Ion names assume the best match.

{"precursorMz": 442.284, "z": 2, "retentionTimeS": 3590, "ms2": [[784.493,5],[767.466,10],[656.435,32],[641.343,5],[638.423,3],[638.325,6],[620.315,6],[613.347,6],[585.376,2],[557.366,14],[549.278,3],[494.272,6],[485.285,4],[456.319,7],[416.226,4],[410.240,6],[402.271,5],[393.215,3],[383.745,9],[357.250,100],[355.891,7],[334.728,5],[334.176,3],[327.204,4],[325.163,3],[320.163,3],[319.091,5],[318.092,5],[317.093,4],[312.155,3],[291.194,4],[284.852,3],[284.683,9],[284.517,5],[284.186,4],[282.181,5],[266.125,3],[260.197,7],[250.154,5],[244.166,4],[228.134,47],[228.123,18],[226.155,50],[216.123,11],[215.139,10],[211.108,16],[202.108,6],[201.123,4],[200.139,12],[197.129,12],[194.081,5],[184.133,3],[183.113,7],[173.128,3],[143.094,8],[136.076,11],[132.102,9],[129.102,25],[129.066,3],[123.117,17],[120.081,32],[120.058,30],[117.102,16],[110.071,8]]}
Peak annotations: 132.102 (y1 +I), 260.197 (y2 +K), 357.250 (y3 +P), 456.319 (y4 +V), 557.366 (y5 +T), 656.435 (y6 +V), 784.493 (y7 +Q), 228.134 (b2 +VQ), 327.204 (b3 +V), 638.423 (y6-H2O), 767.466 (y7-NH3), 383.745 (y7-H2O++), 211.108 (b2-NH3), 410.240 (b4-H2O), 200.139 (a2), 173.128 (int(VT-CO)), 183.113 (int(VT-H2O)), 197.129 (int(VP)), 201.123 (int(VT)), 226.155 (int(PK))
Call: VQVTVPKI, probability 0.99
Modifications: none; Molecular formula: C41H74N10O11; Monoisotopic mass: 882.5539 Da; Share of listed intensity explained: 52%; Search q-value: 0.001; Protein match: Alpha-2-macroglobulin (A2M, P01023); Protein positions: 231-238; Stretches of unproven order: none

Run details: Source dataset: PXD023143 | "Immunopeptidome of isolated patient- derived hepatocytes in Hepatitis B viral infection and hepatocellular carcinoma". The sample comes from Homo sapiens. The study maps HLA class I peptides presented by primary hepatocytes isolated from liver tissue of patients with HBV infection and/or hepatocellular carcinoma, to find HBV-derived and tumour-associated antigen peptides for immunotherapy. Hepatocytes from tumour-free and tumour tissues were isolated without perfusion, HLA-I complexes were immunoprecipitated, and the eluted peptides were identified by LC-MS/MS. Conditions of this sample: extract: HLA-I bound peptides (immunoprecipitation). Protease treatment was omitted before the peptides were measured. Measured on Orbitrap Fusion Lumos (HCD).